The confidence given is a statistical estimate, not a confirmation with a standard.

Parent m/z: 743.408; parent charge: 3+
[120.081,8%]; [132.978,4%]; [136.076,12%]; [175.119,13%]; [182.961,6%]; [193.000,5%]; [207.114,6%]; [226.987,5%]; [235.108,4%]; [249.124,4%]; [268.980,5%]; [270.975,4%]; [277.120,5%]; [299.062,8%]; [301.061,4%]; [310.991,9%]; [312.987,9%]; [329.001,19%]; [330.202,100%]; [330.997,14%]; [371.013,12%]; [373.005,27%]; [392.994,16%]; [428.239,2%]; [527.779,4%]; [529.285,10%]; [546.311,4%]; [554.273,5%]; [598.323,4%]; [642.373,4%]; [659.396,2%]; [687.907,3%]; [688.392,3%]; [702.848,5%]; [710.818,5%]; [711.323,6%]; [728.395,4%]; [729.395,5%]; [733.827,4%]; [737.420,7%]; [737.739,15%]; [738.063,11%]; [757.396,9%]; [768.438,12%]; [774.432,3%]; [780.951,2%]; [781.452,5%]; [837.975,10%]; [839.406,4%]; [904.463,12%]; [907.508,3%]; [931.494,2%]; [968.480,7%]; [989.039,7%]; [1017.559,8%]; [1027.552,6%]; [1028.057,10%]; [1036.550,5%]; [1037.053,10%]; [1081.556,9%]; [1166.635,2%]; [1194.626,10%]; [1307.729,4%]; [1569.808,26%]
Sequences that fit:
#1 AYYRNSVGGLLLFDITNRR - 0.99
Modifications: none; Chemical formula: C100H158N30O28; Bonds covered: 12 of 18
Fragment ions:
[120.081,8%] [immonium F]; [132.978,4%] [unassigned]; [136.076,12%] [immonium Y]; [175.119,13%] [y1]; [182.961,6%] [unassigned]; [193.000,5%] [unassigned]; [207.114,6%] [a2]; [226.987,5%] [unassigned]; [235.108,4%] [b2]; [249.124,4%] [unassigned]; [268.980,5%] [unassigned]; [270.975,4%] [unassigned]; [277.120,5%] [unassigned]; [299.062,8%] [unassigned]; [301.061,4%] [unassigned]; [310.991,9%] [unassigned]; [312.987,9%] [unassigned]; [329.001,19%] [unassigned]; [330.202,100%] [y5 2+]; [330.997,14%] [unassigned]; [371.013,12%] [unassigned]; [373.005,27%] [unassigned]; [392.994,16%] [unassigned]; [428.239,2%] [y3-NH3]; [527.779,4%] [unassigned]; [529.285,10%] [y4-NH3]; [546.311,4%] [y4]; [554.273,5%] [b4]; [598.323,4%] [unassigned]; [642.373,4%] [y5-NH3]; [659.396,2%] [y5]; [687.907,3%] [y12 2+]; [688.392,3%] [unassigned]; [702.848,5%] [unassigned]; [710.818,5%] [unassigned]; [711.323,6%] [unassigned]; [728.395,4%] [unassigned]; [729.395,5%] [unassigned]; [733.827,4%] [unassigned]; [737.420,7%] [y13 2+]; [737.739,15%] [prec-NH3 3+]; [738.063,11%] [unassigned]; [757.396,9%] [y6-NH3]; [768.438,12%] [unassigned]; [774.432,3%] [y6]; [780.951,2%] [y14 2+]; [781.452,5%] [unassigned]; [837.975,10%] [y15 2+]; [839.406,4%] [unassigned]; [904.463,12%] [y7-NH3]; [907.508,3%] [y16-NH3 2+]; [931.494,2%] [unassigned]; [968.480,7%] [unassigned]; [989.039,7%] [y17-NH3 2+]; [1017.559,8%] [y8-NH3]; [1027.552,6%] [b18 2+]; [1028.057,10%] [b18 2+ 13C]; [1036.550,5%] [unassigned]; [1037.053,10%] [unassigned]; [1081.556,9%] [b10]; [1166.635,2%] [a11]; [1194.626,10%] [b11]; [1307.729,4%] [b12]; [1569.808,26%] [b14]

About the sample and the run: The sample was prepared from Homo sapiens. Enzyme: trypsin. The data were collected using HCD fragmentation.